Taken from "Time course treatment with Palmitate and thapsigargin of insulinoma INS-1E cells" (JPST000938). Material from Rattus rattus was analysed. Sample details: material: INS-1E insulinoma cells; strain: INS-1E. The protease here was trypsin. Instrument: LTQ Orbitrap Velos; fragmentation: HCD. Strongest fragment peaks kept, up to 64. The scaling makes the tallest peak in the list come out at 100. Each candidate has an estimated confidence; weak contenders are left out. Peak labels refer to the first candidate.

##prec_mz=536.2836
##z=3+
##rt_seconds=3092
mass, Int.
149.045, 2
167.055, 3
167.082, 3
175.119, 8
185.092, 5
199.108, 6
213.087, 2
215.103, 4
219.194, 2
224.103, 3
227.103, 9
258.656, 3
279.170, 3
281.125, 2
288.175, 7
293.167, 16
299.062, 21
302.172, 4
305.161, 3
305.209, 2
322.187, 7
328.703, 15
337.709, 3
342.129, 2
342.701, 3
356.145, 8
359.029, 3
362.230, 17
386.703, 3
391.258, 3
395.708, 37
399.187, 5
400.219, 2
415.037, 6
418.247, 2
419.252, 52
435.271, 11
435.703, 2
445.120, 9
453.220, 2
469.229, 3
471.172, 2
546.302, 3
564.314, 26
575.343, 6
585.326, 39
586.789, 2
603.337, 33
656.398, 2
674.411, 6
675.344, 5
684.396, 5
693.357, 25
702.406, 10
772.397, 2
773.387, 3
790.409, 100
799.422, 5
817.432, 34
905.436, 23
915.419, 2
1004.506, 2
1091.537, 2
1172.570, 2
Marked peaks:
- y1 +R, 175.119
- y2 +F, 322.187
- y3 +L, 435.271
- y4 +E, 564.314
- y5 +E, 693.357
- y6 +P, 790.409
- y6++, 395.708
- y7 +D, 905.436
- y7++, 453.220
- y8 +V, 1004.506
- y9 +S, 1091.537
- b1 +(itraq8)-G, 362.230
- b2 +G, 419.252
- b4 +PS, 603.337
- b5 +V, 702.406
- b6 +D, 817.432
- b9 +PEE, 1172.570
- y2-NH3, 305.161
- y3-NH3, 418.247
- y4-H2O, 546.302
- y5-H2O, 675.344
- y6-H2O, 772.397
- y6-NH3, 773.387
- y6-H2O++, 386.703
- b4-H2O, 585.326
- b5-H2O, 684.396
- b6-H2O, 799.422
- a2, 391.258
- a4, 575.343
- a5, 674.411
- internal PS-H2O, 167.082
- internal PS, 185.092
- internal PE-CO, 199.108
- internal DP, 213.087
- internal VD, 215.103
- internal PE, 227.103
- internal DPE, 342.129
- internal PEE, 356.145
- internal PSVD, 399.187
- internal PEEL, 469.229
- internal DPEE, 471.172
- cleaved tag, 305.209
Top candidate: (itraq8)-GGPSVDPEELFR
Assignment confidence: 99%
PTMs: an iTRAQ 8-plex tag on the N-terminus | Molecular formula: C64[13C]7H111N18[15N]O23 | Monoisotopic mass: 1605.8305 Da | Precursor error: -1.0 ppm | Matched intensity: 82% | Bonds covered: 11 of 11 | Order taken from the database: none